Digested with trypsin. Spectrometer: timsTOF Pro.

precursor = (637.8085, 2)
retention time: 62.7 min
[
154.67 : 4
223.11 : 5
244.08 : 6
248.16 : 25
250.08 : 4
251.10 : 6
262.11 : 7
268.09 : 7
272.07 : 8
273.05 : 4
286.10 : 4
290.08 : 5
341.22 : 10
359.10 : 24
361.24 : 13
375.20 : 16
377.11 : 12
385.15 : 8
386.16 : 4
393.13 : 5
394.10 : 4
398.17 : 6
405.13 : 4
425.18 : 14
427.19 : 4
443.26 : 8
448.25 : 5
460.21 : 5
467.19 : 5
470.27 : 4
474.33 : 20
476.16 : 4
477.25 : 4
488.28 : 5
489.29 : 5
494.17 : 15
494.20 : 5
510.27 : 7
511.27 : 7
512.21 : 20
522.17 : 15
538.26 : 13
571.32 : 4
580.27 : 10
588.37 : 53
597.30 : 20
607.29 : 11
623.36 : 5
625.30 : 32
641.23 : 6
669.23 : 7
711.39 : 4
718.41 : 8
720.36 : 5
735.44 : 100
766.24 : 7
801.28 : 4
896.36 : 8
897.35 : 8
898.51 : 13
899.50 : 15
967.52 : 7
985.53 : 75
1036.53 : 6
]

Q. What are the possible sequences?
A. EC[+57.0215]SYFNLITK (99%)

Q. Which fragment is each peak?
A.
| m/z | ion |
|---|---|
| 223.11 | internal SY-28 |
| 248.16 | y2 |
| 251.10 | internal SY |
| 272.07 | b2-18 |
| 290.08 | b2 |
| 341.22 | internal NLI |
| 359.10 | b3-18 |
| 361.24 | y3 |
| 375.20 | internal FNL |
| 377.11 | b3 |
| 398.17 | internal SYF |
| 425.18 | internal YFN |
| 474.33 | y4 |
| 488.28 | internal FNLI |
| 512.21 | internal SYFN |
| 522.17 | b4-18 |
| 538.26 | internal YFNL |
| 588.37 | y5 |
| 669.23 | b5-18 |
| 718.41 | y6-17 |
| 735.44 | y6 |
| 801.28 | b6 |
| 896.36 | b7-18 |
| 897.35 | b7-17 |
| 898.51 | y7 |
| 899.50 | y7 isotope |
| 967.52 | y8-18 |
| 985.53 | y8 |